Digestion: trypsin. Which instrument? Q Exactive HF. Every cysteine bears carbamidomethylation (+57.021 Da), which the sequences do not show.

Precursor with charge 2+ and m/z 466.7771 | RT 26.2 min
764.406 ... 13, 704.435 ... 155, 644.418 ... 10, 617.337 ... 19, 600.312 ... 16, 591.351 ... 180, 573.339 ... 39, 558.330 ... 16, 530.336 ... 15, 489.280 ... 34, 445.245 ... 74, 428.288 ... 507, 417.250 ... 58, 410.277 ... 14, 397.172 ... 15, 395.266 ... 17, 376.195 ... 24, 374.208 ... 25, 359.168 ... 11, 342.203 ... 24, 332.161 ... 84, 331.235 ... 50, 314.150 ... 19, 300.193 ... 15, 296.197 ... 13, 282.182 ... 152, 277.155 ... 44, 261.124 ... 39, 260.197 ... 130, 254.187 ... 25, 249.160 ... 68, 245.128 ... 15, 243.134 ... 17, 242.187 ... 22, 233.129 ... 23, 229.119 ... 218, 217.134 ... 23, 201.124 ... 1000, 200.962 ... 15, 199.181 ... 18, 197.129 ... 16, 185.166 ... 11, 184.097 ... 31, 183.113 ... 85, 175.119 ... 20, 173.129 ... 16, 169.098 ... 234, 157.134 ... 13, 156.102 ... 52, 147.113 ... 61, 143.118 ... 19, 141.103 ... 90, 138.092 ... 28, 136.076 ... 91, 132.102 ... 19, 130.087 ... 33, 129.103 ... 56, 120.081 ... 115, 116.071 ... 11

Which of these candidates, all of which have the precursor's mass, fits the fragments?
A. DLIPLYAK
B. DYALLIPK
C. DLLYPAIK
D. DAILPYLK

C fits best. b and y ions matched: 5 for A, 1 for B, 8 for C and 2 for D.

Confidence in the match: 99%
Fragment ions:
mz,ion
201.12,a2
428.29,y4
169.10,internal-PA
229.12,b2
591.35,y5
704.44,y6
282.18,internal-PAI
260.20,y2
136.08,imm. Y
141.10,internal-PA-CO
332.16,internal-YPA
445.25,internal-LYPA
249.16,internal-LY-CO
147.11,y1
129.10,y1-H2O
331.24,y3
277.16,internal-LY
261.12,internal-YP
130.09,y1-NH3
374.21,internal-LYP
342.20,b3
233.13,internal-YP-CO
242.19,y2-H2O
410.28,y4-H2O